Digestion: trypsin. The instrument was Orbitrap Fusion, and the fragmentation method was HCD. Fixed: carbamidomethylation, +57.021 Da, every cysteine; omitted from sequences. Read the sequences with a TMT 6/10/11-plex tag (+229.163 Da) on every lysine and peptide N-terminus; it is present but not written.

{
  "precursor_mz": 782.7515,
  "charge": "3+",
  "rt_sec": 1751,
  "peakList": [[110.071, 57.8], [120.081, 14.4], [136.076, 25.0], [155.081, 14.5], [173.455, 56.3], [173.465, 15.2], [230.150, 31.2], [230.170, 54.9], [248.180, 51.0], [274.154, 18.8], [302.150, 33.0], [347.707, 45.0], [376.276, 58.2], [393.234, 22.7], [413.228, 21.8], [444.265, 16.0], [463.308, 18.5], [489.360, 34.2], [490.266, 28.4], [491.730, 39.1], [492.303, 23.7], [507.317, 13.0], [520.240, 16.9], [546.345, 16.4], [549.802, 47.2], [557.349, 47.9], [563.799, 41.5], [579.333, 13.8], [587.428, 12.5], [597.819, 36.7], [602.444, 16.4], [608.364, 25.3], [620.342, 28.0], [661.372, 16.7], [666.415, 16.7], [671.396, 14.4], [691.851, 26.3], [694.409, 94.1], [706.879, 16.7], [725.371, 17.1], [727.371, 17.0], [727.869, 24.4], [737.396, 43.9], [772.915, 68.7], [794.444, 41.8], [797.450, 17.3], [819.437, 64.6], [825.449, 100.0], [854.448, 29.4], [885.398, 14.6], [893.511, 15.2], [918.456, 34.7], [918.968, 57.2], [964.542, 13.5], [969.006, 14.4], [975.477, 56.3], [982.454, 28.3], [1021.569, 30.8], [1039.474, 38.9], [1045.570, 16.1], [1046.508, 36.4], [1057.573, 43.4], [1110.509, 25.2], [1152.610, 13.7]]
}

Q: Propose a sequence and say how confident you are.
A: VVQDLSGEHMGAVWTMK - 0.99

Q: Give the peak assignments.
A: 110.071 (imm(H)), 230.170 (tag ion), 376.276 (y1), 507.317 (y2), 597.819 (b9++), 608.364 (y3), 671.396 (b4), 691.851 (b11++), 727.371 (b12++), 727.869 (b12++ iso1), 794.444 (y4), 893.511 (y5), 964.542 (y6), 1021.569 (y7), 1057.573 (b8), 1152.610 (y8)
Likely also present: DVLHMPGFLAGPCDM[Oxidation]SK (3+, m/z 783.73): 444.265 (b2), 463.308 (y2), 557.349 (b3), 694.409 (b4), 725.371 (y4), 825.449 (b5), 885.398 (y5), 982.454 (y6), 1039.474 (y7), 1110.509 (y8)